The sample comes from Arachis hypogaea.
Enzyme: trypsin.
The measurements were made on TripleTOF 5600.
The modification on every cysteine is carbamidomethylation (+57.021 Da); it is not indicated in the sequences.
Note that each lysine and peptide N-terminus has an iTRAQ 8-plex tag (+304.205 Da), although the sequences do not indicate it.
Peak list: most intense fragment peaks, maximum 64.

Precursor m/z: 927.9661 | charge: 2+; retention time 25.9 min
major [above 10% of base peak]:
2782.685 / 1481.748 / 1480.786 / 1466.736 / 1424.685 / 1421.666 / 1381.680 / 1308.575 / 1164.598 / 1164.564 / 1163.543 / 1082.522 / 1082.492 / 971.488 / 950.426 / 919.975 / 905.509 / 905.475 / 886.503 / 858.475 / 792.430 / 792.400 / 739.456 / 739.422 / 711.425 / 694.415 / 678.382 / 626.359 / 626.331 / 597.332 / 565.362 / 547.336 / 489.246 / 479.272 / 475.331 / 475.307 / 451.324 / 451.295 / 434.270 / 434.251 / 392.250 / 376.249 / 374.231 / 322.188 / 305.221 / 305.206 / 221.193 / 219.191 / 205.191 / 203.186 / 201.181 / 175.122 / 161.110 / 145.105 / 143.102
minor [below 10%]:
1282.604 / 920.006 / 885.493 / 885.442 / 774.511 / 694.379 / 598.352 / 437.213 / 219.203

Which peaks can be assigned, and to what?
175.12 y1; 322.19 y2; 437.21 y3; 950.43 y7; 1308.58 y10; 1421.67 y11; 434.25 b1; 547.34 b2; 678.38 b3; 792.43 b4; 905.51 b5

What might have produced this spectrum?
  ELMNLPQQCN[Deamidated]FR: 98%

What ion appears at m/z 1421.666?
That's y11 at m/z 1421.666, in other words the last 11 residues (LMNLPQQCNFR), charge 1+.

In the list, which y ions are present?
y1, y2, y3, y7, y10 and y11.

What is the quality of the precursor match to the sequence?
The mass error is +5.7 ppm, as the calculated m/z is 927.9608.

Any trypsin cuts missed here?
None were missed.